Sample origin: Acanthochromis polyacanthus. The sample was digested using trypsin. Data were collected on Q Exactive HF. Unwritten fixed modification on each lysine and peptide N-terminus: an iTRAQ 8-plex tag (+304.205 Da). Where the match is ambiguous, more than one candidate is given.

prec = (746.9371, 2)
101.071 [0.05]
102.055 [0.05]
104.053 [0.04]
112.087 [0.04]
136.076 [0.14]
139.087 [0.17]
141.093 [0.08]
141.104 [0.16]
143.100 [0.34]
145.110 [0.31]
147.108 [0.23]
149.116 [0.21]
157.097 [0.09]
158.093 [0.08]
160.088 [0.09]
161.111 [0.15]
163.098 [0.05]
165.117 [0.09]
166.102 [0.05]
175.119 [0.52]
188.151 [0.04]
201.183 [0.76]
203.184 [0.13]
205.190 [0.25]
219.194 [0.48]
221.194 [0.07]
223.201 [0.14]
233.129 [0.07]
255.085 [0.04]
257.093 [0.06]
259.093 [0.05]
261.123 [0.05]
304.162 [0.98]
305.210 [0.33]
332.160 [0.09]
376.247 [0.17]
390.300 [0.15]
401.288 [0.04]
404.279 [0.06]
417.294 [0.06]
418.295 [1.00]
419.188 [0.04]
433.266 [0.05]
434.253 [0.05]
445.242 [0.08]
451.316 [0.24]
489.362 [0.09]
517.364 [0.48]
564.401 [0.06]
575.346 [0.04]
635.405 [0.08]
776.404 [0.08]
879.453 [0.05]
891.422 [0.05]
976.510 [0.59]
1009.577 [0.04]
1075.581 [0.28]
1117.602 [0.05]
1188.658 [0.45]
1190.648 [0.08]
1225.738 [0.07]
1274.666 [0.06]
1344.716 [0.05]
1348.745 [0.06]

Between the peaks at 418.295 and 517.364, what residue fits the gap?
That is a gap of 99.069, so it matches valine (V) (residue mass 99.068).

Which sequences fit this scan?
LVPYALLDER (0.99)

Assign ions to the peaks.
175.119 [y1], 304.162 [y2], 419.188 [y3], 879.453 [y7], 976.510 [y8], 1075.581 [y9], 418.295 [b1], 517.364 [b2], 158.093 [y1-NH3], 390.300 [a1], 332.160 [int(PYA)], 445.242 [int(PYAL)], 102.055 [immonium E], 112.087 [immonium R-NH3], 136.076 [immonium Y], 305.210 [whole tag]

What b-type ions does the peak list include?
b1 and b2.